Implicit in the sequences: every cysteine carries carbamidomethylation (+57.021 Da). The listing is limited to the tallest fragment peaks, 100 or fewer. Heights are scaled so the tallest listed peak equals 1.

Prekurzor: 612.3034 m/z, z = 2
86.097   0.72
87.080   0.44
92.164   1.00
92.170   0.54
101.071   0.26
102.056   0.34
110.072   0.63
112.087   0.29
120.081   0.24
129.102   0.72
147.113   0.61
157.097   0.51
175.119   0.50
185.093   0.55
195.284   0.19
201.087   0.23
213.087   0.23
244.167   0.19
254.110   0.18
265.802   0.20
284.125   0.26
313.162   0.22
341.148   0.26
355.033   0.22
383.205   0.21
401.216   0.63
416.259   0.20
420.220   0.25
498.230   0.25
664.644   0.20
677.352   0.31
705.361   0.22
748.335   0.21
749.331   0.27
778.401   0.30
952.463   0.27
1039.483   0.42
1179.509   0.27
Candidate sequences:
1) SPSSSTGSIASSR (secure)
Theoretical neutral mass: 1222.5790 Da | Bond coverage: 6 of 12 | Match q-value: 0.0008 | Taxon: Mus musculus | Observed mass: 1222.592 Da | Order taken from the database: S1-P2, G7-I9, A10-S12
Explained peaks: 86.097 (immonium L/I), 185.093 (b2), 157.097 (a2), 175.119 (y1), 1039.483 (y11), 677.352 (y7), 778.401 (y8), 112.087 (immonium R-NH3), 952.463 (y10), 341.148 (b4-H2O), 420.220 (y4), 254.110 (b3-H2O)

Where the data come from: The material is from Mus musculus. Conditions of this sample: material: brain tryptic digest; dose: 100 ng peptide injected. Enzymatic digestion was performed using trypsin. These are HCD spectra acquired on Q Exactive.